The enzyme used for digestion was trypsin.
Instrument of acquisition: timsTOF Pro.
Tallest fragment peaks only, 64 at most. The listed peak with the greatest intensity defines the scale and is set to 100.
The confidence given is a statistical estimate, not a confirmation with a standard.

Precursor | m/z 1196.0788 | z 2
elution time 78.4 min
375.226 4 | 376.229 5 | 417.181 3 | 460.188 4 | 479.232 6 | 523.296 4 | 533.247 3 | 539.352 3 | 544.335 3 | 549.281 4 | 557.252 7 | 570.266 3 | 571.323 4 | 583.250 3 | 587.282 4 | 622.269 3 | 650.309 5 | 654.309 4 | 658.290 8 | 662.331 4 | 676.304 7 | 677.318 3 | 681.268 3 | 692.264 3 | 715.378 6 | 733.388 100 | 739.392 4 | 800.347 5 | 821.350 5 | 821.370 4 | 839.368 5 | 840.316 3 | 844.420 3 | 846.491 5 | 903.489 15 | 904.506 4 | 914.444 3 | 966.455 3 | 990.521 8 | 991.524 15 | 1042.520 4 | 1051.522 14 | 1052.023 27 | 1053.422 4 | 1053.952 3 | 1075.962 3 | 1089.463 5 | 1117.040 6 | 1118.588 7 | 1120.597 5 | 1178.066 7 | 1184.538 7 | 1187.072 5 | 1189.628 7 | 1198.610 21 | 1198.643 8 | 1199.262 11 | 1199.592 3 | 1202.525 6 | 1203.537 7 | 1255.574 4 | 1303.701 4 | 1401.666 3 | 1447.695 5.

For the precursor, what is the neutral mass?
Multiplying (m/z − 1.00728) by 2 gives a neutral mass of 2390.143 Da.

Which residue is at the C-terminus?
It is lysine (K).

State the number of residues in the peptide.
22 residues.

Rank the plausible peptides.
ASMPTSTYSYLAQSGIPNFVEK (99%)

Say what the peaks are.
- 375.226: y3
- 417.181: internal SMPT
- 587.282: internal PNFVE
- 658.290: b7-H2O
- 676.304: b7
- 715.378: y6-H2O
- 733.388: y6
- 821.350: b8-H2O
- 839.368: b8
- 903.489: y8
- 990.521: y9
- 1042.520: y19-H2O++
- 1051.522: y19++
- 1052.023: y19++ isotope
- 1089.463: b10
- 1117.040: y20++
- 1118.588: y10
- 1184.538: b11-H2O
- 1187.072: p-H2O++
- 1189.628: y11
- 1202.525: b11
- 1203.537: b11 isotope
- 1255.574: b12-H2O

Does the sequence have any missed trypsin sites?
It has none.